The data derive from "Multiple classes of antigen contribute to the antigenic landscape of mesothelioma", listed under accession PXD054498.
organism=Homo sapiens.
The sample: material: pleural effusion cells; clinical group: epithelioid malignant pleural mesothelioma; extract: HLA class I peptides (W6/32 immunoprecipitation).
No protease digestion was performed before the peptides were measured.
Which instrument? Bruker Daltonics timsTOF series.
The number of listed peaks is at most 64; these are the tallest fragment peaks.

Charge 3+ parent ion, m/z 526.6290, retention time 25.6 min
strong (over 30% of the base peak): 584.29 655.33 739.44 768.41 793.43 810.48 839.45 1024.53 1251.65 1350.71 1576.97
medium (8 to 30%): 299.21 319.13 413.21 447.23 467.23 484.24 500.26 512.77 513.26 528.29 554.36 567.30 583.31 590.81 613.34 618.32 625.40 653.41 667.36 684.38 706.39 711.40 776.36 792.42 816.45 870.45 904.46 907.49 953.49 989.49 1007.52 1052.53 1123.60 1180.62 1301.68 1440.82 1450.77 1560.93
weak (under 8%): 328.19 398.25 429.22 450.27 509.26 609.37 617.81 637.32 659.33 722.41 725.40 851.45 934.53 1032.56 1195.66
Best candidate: KVVAGVANALAHKYH
Estimated probability: 0.99
Other candidates: n/a
Molecular formula: C72H116N22O18; Error: -11.8 ppm; Matched intensity: 59%; Bond coverage: 12 of 14; Order not shown by the fragments: K13-H15
Labelled peaks: y3-H2O 429.22, y3 447.23, int(LAHK) 450.27, int(AHKY) 500.26, y9++ 512.77, b6 554.36, y4 584.29, y11++ 590.81, y12-NH3++ 617.81, b7 625.40, y5 655.33, y13-NH3++ 667.36, b8-NH3 722.41, y14++ 725.40, b8 739.44, y6 768.41, b9 810.48, y7 839.45, y8 953.49, y9 1024.53, y10 1123.60, y11 1180.62, y12 1251.65, y13 1350.71